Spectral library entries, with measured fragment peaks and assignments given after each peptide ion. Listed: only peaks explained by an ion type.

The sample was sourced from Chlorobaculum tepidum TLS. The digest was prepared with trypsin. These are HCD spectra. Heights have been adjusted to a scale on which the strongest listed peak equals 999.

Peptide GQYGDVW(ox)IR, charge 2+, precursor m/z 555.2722
[
186.087	445 = b2+
288.202	70 = y2+
490.277	154 = y3+
589.345	400 = y4+
704.372	106 = y5+
761.393	537 = y6+
907.433	41 = y7-NH3+
924.456	999 = y7+
]
Probability: 90%

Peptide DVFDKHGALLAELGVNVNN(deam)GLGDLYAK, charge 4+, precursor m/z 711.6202
[
187.108	743 = a2+
200.139	170 = y2-H2O+
215.103	316 = b2+
218.150	238 = y2+
271.140	92 = internal GVN
286.140	158 = internal N(deam)GL
314.171	132 = internal LAE
381.214	337 = y3+
494.298	278 = y4+
584.311	125 = b11++
609.323	117 = y5+
648.833	528 = b12++
666.346	999 = y6+
705.375	124 = b13++
705.877	125 = b13++ iso1
724.882	98 = b14-H2O++
733.886	447 = b14++
779.429	213 = y7+
783.422	91 = b15++
783.920	128 = b15++ iso1
836.451	625 = y8+
840.440	317 = b16++
870.411	154 = b8+
889.974	94 = b17++
951.478	438 = y9+
983.493	137 = b9+
1047.514	91 = y10-H2O+
1048.496	180 = y10-NH3+
1065.521	665 = y10+
1096.578	164 = b10+
1167.611	112 = b11+
1296.650	111 = b12+
]
Probability: 98%

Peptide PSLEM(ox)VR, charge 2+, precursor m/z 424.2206
[
185.092	142 = b2+
257.161	48 = y2-NH3+
274.187	34 = y2+
280.166	23 = b3-H2O+
298.176	14 = b3+
330.166	27 = internal SLE
357.225	100 = y3-CH4SO+
392.222	29 = precursor-CH4SO++
421.223	32 = y3+
477.201	12 = internal SLEM(ox)
486.267	138 = y4-CH4SO+
532.255	10 = y4-H2O+
550.265	87 = y4+
599.351	323 = y5-CH4SO+
663.349	132 = y5+
686.383	999 = y6-CH4SO+
732.369	30 = y6-H2O+
750.381	342 = y6+
]
Probability: 99%

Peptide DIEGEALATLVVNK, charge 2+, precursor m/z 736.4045
[
201.123	999 = a2+
229.118	317 = b2+
258.109	90 = internal GEA
261.156	211 = y2+
300.155	110 = internal IEG
313.187	310 = internal VVN
360.224	193 = y3+
459.292	112 = y4+
673.423	207 = y6+
744.461	327 = y7+
857.547	182 = y8+
928.581	239 = y9+
1114.646	218 = y11+
]
Probability: 99%